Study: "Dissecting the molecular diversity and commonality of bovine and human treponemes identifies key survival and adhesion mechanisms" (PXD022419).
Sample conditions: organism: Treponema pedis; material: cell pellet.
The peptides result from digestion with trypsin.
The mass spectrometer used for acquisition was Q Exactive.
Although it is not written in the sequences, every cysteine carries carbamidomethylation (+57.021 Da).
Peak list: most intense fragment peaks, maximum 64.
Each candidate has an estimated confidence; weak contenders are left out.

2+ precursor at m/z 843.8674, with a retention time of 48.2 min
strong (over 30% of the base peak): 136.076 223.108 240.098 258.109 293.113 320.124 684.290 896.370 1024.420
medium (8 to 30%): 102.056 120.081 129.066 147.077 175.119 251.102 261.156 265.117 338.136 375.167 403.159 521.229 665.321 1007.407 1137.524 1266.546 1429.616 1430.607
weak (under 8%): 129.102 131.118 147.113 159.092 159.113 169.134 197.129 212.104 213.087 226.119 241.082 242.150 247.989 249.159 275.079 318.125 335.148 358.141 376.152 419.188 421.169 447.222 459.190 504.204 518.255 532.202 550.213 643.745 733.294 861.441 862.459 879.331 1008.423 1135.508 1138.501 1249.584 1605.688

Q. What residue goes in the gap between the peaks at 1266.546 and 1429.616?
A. The two peaks differ by 163.070; this matches tyrosine (Y), residue mass 163.063.

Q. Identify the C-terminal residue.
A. Arginine [R].

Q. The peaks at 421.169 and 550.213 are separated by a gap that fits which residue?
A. The gap comes to 129.044. The residue that fits is glutamate (E), residue mass 129.043.

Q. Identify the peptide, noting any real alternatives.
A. EQYEIQPDYWCR [0.99]

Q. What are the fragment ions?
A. 896.370 [y6]; 136.076 [imm(Y)]; 684.290 [y4]; 293.113 [internal YE]; 1024.420 [y7]; 240.098 [b2-H2O]; 258.109 [b2]; 1137.524 [y8]; 403.159 [b3-H2O]; 1007.407 [y7-NH3]; 175.119 [y1]; 102.056 [a1]; 1266.546 [y9]; 1429.616 [y10]; 521.229 [y3]; 265.117 [internal YE-CO]; 213.087 [internal PD]; 318.125 [y2-NH3]; 241.082 [b2-NH3]; 335.148 [y2]; 504.204 [y3-NH3]; 550.213 [b4]; 421.169 [b3]; 879.331 [y6-NH3]; 532.202 [b4-H2O]; 226.119 [internal QP]; 159.092 [imm(W)]; 242.150 [internal IQ]
Looks chimeric with: SYSVICNPVFAGENK, charge 2, m/z 842.91; its peaks: 147.113 [y1]; 251.102 [b2]; 261.156 [y2]; 338.136 [b3]; 447.222 [y4]; 518.255 [y5]; 665.321 [y6]; 861.441 [y8]